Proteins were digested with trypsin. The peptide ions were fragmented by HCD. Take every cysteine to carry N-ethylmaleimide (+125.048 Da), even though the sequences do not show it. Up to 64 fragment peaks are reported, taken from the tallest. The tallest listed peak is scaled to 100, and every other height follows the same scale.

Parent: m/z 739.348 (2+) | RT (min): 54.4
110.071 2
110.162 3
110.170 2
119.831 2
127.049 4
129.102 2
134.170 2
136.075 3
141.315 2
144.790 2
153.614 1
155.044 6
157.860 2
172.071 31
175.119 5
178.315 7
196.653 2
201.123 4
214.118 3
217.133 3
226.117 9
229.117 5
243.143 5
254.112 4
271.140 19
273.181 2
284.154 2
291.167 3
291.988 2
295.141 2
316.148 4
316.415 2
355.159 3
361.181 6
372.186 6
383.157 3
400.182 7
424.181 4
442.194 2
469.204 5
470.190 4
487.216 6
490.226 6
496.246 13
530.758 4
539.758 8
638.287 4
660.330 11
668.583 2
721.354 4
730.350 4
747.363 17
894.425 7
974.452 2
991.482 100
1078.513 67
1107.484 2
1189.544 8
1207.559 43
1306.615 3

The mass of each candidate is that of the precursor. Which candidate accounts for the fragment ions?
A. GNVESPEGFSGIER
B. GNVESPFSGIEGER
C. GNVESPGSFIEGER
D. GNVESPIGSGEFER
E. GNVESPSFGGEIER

The answer is B, GNVESPFSGIEGER.

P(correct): 99%
Assigned peaks: 155.04: b(2)-NH3 | 172.07: b(2) | 175.12: y(1) | 201.12: internal VE-CO | 214.12: internal NV | 229.12: internal VE | 243.14: a(3) | 254.11: b(3)-NH3 | 271.14: b(3) | 316.15: internal VES | 361.18: y(3) | 372.19: a(4) | 383.16: b(4)-NH3 | 400.18: b(4) | 469.20: b(5)-H2O | 470.19: b(5)-NH3 | 487.22: b(5) | 490.23: y(4) | 496.25: y(9)(2+) | 530.76: y(10)-H2O(2+) | 539.76: y(10)(2+) | 660.33: y(6) | 730.35: parent-H2O(2+) | 747.36: y(7) | 894.43: y(8) | 974.45: y(9)-NH3 | 991.48: y(9) | 1078.51: y(10) | 1189.54: y(11)-H2O | 1207.56: y(11) | 1306.62: y(12)